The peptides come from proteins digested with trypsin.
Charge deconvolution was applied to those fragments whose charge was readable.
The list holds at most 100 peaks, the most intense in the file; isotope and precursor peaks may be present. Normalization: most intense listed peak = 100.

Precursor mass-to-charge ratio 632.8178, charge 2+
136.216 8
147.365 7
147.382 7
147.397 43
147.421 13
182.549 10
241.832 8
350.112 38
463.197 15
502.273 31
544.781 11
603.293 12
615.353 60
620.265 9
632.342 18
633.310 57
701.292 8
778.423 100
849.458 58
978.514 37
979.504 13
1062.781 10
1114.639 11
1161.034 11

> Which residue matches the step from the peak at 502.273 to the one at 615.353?
The distance between the peaks is 113.080, which fits the residue mass of leucine or isoleucine (L/I), 113.084.

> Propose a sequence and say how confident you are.
ASQEAYLAQQR
Posterior probability: 0.99

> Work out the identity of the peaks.
502.273 y4, 615.353 y5, 778.423 y6, 849.458 y7, 978.514 y8, 544.781 y9-H2O++

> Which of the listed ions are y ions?
y4, y5, y6, y7 and y8.

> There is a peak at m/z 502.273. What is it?
The identity of the m/z 502.273 peak is y4: the last 4 residues (AQQR), charge 1+.

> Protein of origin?
Mediator of RNA polymerase II transcription subunit 12-like isoform X1 (LOC113492783, A0A7E5VDB2, Trichoplusia ni), residues 2353 to 2363.

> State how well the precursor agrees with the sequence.
Compared with the calculated m/z (632.8177), the error amounts to +0.2 ppm.